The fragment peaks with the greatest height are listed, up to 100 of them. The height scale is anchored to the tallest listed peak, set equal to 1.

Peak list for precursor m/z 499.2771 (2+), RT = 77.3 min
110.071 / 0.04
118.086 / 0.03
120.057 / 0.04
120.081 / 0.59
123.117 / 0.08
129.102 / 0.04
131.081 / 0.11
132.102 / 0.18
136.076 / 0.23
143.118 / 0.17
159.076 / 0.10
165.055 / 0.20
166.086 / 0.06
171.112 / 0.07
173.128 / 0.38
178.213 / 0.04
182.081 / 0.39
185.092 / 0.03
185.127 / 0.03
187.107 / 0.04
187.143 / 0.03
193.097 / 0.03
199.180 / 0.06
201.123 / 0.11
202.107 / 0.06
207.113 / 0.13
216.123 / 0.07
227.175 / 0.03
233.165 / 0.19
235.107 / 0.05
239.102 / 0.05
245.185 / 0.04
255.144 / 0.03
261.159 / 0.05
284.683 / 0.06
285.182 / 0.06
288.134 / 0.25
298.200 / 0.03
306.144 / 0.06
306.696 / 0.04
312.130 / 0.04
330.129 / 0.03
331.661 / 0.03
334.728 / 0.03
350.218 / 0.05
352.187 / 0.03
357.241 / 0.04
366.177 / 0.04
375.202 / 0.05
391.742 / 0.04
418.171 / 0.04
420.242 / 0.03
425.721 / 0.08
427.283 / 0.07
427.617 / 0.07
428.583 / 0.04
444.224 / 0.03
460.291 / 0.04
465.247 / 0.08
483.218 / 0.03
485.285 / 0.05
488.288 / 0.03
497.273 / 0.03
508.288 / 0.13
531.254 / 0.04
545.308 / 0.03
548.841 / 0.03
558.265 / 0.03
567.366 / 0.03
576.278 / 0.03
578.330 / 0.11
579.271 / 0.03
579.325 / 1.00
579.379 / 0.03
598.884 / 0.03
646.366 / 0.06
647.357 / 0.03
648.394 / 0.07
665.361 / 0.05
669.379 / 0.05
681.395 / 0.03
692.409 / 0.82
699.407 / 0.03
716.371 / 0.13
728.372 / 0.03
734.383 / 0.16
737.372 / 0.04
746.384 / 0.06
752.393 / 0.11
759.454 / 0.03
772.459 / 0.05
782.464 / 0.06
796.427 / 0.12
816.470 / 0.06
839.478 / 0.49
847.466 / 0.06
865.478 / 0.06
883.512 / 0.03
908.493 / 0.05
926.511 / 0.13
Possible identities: {"ASFLARLGY": "99%"}
Modifications: none
Molecular formula: C47H72N12O12
Monoisotopic mass: 996.5393 Da
Mass error: +0.4 ppm
Bond coverage: 8 of 8
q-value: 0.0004
Taxon: Homo sapiens
Measured neutral mass: 996.540 Da
What each peak is:
  120.081 imm. F
  131.081 a2
  136.076 imm. Y
  143.118 int LG-CO
  159.076 b2
  171.112 int LG
  182.081 y1
  185.127 int LA
  207.113 int SF-CO
  233.165 int FL-CO
  235.107 int SF
  239.102 y2
  261.159 int FL
  288.134 b3-H2O
  306.144 b3
  352.187 y3
  420.242 y7++
  508.288 y4
  579.325 y5
  646.366 b6
  692.409 y6
  759.454 b7
  816.470 b8
  839.478 y7
  908.493 y8-H2O
  926.511 y8

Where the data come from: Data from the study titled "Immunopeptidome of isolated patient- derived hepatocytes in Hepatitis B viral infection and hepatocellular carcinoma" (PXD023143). The sample was prepared from Homo sapiens. The sample: extract: HLA-I bound peptides (immunoprecipitation). Protease digestion: not performed. Instrument and fragmentation method: Orbitrap Fusion Lumos, HCD.